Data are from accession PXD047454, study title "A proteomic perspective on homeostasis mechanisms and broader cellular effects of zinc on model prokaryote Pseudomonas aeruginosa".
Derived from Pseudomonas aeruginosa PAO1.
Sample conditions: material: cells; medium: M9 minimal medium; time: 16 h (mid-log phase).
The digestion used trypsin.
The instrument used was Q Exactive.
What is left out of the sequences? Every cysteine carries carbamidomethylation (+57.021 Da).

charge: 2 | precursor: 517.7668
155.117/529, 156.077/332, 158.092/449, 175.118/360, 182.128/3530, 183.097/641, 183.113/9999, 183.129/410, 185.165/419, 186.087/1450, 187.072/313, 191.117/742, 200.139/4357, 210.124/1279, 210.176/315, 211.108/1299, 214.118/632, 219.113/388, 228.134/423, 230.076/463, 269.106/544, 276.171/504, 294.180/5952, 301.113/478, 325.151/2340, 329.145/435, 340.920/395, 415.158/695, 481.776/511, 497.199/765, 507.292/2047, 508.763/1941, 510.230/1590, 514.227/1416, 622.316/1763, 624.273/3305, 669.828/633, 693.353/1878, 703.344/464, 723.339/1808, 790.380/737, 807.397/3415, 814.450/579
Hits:
1. QVNADNVFK - 0.99
Mods: none; Formula: C45H71N13O15; Monoisotopic mass: 1033.5193 Da; Backbone bonds with an ion: 5 of 8
What each peak is: {"int. NA-CO": 158.092, "int. NA": 186.087, "int. AD": 187.072, "a2+": 200.139, "b2-H2O+": 210.124, "b2-NH3+": 211.108, "int. VN": 214.118, "b2+": 228.134, "int. DN": 230.076, "y2-H2O+": 276.171, "y2+": 294.180, "int. NAD": 301.113, "b3-NH3+": 325.151, "int. DNV": 329.145, "int. NADN": 415.158, "y4+": 507.292, "precursor-H2O++": 508.763, "b5-H2O+": 510.230, "y5+": 622.316, "b6-H2O+": 624.273, "y6+": 693.353, "b7-H2O+": 723.339, "y7+": 807.397}